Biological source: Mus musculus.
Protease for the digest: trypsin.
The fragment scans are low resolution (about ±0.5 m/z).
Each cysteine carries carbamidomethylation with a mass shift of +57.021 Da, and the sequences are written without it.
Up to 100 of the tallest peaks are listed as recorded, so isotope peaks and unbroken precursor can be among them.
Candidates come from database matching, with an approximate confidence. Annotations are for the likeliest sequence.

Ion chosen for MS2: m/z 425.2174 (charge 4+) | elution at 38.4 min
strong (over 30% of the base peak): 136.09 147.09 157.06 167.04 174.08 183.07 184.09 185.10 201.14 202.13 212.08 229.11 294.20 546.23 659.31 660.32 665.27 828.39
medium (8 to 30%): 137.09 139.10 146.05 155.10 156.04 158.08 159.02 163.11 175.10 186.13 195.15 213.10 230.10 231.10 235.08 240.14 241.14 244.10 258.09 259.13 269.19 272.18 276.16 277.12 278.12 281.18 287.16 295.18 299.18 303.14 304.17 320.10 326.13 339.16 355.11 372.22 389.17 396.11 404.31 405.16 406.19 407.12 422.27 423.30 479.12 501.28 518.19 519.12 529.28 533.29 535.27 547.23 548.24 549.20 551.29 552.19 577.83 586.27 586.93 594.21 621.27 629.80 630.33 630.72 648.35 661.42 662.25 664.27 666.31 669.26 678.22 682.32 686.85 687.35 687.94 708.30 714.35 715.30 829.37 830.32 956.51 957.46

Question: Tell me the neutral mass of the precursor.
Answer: The value is 1696.840 Da, the product of (m/z − 1.00728) and 4.

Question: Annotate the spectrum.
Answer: y1 +K (147.09), y2 +F (294.20), y3 +K (422.27), y4 +E (551.29), y5 +N (665.27), y6 +Y (828.39), y7 +K (956.51), y10 2+ +GGT (586.27), y12 2+ +NS (686.85), b2 +ID (229.11), b3 +P (326.13), y4-H2O (533.29), y5-NH3 (648.35), a2 (201.14), y2-H2O or y4 2+ (276.16), y11 2+ or b12-H2O 2+ (629.80), imm(Y) (136.09), y5 isotope (666.31), y6 isotope (829.37)

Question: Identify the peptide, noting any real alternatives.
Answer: {"IDPNSGGTKYNEKFK": "confident, 99%"}

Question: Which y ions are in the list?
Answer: y1, y2, y3, y4, y5, y6, y7, y10 and y12.